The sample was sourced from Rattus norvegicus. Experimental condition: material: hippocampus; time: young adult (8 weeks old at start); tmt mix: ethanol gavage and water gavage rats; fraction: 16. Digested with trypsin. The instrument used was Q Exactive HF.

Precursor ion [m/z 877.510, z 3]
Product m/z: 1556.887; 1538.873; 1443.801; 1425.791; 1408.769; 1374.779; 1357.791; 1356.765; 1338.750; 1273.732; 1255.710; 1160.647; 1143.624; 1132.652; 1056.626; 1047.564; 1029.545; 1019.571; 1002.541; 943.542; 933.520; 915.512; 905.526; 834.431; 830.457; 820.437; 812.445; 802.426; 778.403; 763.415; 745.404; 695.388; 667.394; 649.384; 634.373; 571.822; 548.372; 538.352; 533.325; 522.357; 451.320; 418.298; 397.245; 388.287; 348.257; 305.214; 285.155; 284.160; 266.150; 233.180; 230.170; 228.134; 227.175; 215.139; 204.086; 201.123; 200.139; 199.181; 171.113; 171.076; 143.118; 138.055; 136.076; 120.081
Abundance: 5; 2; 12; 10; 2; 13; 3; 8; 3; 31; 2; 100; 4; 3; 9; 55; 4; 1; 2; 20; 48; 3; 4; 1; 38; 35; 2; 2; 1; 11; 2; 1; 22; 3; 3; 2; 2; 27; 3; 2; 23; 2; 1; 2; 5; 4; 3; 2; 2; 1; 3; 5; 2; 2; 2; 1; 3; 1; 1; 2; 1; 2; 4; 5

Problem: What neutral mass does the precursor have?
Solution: 2629.508 Da, the result of (m/z minus 1.00728) times 3.

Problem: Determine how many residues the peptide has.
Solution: 18 residues.

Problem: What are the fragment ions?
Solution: 451.320 y1, 538.352 y2, 667.394 y3, 830.457 y4, 943.542 y5, 1056.626 y6, 1357.791 y9, 418.298 b1, 533.325 b2, 634.373 b3, 763.415 b4, 820.437 b5, 933.520 b6, 1047.564 b7, 1160.647 b8, 1273.732 b9, 1374.779 b10, 649.384 y3-H2O, 812.445 y4-H2O, 745.404 b4-H2O, 802.426 b5-H2O, 915.512 b6-H2O, 1029.545 b7-H2O, 1143.624 b8-NH3, 1255.710 b9-H2O, 1356.765 b10-H2O, 1443.801 b11-H2O, 1556.887 b12-H2O, 905.526 a6, 1019.571 a7, 1132.652 a8, 143.118 GI-CO internal, 171.113 GI internal, 199.181 LL-CO internal, 200.139 IN-CO internal, 201.123 SL internal, 215.139 LT internal, 227.175 LL internal, 228.134 IN internal, 285.155 GIN internal, 136.076 imm(Y), 305.214 cleaved tag

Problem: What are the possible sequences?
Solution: [TMTpro]-LDTEGINLLTSLLLYESK[TMTpro] (99%)